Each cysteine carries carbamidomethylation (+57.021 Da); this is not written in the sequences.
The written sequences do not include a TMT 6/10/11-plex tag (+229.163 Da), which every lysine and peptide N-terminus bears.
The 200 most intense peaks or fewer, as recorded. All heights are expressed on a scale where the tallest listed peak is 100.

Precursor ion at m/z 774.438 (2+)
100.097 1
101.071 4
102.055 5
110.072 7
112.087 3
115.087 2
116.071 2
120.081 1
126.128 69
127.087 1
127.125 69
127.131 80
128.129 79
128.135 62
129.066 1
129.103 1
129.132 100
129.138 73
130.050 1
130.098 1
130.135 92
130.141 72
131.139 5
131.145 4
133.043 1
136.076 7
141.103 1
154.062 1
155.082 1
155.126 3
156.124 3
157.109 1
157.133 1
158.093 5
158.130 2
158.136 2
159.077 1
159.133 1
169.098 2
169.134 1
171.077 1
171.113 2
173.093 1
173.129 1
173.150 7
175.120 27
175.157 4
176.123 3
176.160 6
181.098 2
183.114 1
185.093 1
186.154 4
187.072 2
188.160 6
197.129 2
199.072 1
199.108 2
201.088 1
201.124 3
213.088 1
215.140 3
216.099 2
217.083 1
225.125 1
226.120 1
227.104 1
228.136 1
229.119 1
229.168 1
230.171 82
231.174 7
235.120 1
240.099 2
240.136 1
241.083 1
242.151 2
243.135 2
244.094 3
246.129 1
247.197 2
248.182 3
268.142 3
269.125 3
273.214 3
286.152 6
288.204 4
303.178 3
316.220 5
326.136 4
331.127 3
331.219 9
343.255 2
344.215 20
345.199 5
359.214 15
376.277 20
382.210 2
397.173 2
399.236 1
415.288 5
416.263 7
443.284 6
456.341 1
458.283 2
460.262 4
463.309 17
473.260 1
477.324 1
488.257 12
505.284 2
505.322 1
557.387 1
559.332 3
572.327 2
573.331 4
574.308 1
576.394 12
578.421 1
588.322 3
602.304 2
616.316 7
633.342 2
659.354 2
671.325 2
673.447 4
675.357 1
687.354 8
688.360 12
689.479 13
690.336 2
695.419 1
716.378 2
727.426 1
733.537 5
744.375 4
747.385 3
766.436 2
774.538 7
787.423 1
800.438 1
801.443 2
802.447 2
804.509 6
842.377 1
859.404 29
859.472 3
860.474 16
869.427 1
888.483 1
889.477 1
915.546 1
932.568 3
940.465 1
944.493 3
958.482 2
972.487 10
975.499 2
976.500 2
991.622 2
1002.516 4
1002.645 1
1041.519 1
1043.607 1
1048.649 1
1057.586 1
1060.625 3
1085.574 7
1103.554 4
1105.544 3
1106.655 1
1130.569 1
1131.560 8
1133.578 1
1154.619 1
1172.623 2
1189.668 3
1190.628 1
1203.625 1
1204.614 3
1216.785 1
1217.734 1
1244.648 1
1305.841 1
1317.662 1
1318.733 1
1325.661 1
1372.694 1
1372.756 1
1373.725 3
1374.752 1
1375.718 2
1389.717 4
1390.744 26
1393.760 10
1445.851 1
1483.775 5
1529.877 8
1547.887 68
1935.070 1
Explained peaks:
ion	m/z
reporter ion	129.13
reporter ion	130.14
tag ion	230.17
reporter ion	127.13
reporter ion	128.13
reporter ion	129.14
reporter ion	130.14
reporter ion	127.13
reporter ion	126.13
reporter ion	128.14
b5	859.40
y1	376.28
y2	463.31
b1	359.21
y4	689.48
b2	488.26
y3	576.39
b6	972.49
a1	331.22
tag ion iso1	231.17
b3	616.32
b7	1085.57
y5	804.51
reporter ion	131.14
imm E	102.06
a2	460.26
imm Q	101.07
b4	744.38
reporter ion	131.15
y8	1189.67
y6	932.57
a6	944.49
a3	588.32
y7	1060.63
a4	716.38
y6-NH3	915.55
y7-NH3	1043.61
b5-NH3	842.38
Matches: {"EEQQDILSK": "99%"}
Molecular formula: C61[13C]8H116N14[15N]2O23
Calculated monoisotopic mass: 1546.8608 Da
Matched intensity: 65%
Cleavages seen: 8 of 8
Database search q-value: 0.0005
Species: Homo sapiens
Stretches of unproven order: none

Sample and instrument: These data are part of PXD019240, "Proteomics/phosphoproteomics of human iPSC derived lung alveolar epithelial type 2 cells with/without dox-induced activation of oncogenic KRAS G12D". The sample under study is from Homo sapiens. Recorded for this sample: strain: iPSC line with NKX2-1 GFP and SFTPC tdTomato reporters; material: iPSC-derived alveolar epithelial type 2 cells; genotype: doxycycline-inducible KRAS G12D in AAVS1; extract: whole proteome; tmt mix: doxycycline vs vehicle. The peptides result from digestion with trypsin. What were the spectra measured on? Q Exactive HF-X. Multiply charged fragments may be listed at their singly charged m/z, since the data were charge-deconvoluted.